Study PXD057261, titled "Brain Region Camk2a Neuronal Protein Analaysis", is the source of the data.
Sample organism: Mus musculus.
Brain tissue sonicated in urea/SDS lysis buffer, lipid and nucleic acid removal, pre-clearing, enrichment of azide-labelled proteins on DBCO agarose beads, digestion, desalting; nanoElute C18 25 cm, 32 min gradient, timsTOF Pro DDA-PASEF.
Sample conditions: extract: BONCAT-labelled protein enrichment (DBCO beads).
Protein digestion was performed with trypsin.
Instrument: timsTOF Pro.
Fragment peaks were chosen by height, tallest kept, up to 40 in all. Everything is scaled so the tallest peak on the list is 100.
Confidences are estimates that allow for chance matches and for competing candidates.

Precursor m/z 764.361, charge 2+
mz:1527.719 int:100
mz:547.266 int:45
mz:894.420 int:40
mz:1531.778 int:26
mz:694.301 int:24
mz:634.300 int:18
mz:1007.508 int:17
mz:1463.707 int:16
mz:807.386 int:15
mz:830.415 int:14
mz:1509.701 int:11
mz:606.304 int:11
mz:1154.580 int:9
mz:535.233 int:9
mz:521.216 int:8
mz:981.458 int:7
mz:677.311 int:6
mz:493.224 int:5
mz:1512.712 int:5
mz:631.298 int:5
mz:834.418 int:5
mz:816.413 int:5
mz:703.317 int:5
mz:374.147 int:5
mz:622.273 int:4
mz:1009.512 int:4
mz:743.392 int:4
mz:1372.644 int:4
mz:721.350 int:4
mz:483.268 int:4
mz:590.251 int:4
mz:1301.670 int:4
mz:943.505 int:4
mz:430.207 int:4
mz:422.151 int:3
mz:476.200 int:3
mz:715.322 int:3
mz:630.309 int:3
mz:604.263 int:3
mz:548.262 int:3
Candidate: VGGC(cam)FLSLM(ox)PQM(ox)R
Certainty: very strong, 99%
Chemical formula: C64H106N18O19S3
Cleavages seen: 6 of 12
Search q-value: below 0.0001
Protein match: Rho guanine nucleotide exchange factor 7 (Arhgef7, Q9ES28)
Position in protein: 325-337
Observed mass: 1526.707 Da
Order not fixed by the main ion series: V1-C4, P10-R13
Annotation:
  374.15 b4+
  422.15 internal GGC(cam)F
  483.27 y4-CH4SO+
  493.22 a5+
  521.22 b5+
  547.27 y4+
  606.30 a6+
  634.30 b6+
  677.31 y11-H2O++
  694.30 y5+
  703.32 b7-H2O+
  743.39 y6-CH4SO+
  807.39 y6+
  816.41 b8-H2O+
  830.42 y7-CH4SO+
  834.42 b8+
  894.42 y7+
  943.51 y8-CH4SO+
  981.46 b9+
  1007.51 y8+
  1154.58 y9+
  1527.72 p+